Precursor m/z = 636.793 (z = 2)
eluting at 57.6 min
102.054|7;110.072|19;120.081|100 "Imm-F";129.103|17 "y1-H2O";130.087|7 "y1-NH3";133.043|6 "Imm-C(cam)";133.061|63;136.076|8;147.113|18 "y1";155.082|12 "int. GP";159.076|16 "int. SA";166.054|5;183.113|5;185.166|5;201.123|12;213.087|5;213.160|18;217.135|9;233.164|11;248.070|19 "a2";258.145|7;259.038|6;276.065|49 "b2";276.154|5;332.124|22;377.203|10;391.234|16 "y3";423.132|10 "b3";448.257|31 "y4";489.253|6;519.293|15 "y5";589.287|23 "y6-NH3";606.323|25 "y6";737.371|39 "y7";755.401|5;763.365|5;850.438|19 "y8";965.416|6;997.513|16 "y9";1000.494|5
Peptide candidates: {"DC(cam)FLMSAGPFK": 0.99}
Modified residues: carbamidomethylation on C2
Formula: C57H85N13O16S2
Cleavages seen: 8 of 10
Protein match: DHH super, subfamily 1 (TPE_2315, S6A915)
Protein positions: 57-67
Order not fixed by the main ion series: D1-C2, P9-F10

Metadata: Experimental condition: organism: Treponema pedis; material: cell pellet. The protease here was trypsin. The mass spectrometer used for acquisition was Q Exactive.